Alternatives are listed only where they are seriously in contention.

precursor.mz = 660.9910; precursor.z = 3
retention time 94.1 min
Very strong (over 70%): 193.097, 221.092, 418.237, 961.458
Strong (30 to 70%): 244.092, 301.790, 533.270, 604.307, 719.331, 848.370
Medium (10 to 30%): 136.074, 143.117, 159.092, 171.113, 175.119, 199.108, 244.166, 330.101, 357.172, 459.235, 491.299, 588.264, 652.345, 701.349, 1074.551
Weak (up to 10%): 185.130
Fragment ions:
* 136.074 = imm. Y
* 171.113 = int(PT-CO)
* 175.119 = y1
* 193.097 = a2
* 199.108 = int(PT)
* 221.092 = b2
* 244.092 = int(ADG)
* 418.237 = y4
* 533.270 = y5
* 604.307 = y6
* 701.349 = int(PTLM[Oxidation]EL)
* 719.331 = y7
* 848.370 = y8
* 961.458 = y9
* 1074.551 = y10
Best hit: GYVPTLM[Oxidation]ELLEDADGSVR
Confidence in the match: secure, 99%
Modifications: oxidation on M7 | Intensity explained: 78% | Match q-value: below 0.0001 | Protein match: TOG domain-containing protein (SMACR_00859, A0A8S9A486) | Residues the ladder does not order: G1-Y2, V3-E8, G15-V17

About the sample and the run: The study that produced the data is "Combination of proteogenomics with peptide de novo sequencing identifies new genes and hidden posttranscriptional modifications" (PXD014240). The sample comes from Sordaria macrospora. Sample conditions: strain: R19027 (wild type); genotype: wild type; genome: PRJNA391581; material: mycelium; time: 7 days; medium: BMM liquid medium; method: trypsin digestion, pH 8. Digestion: trypsin.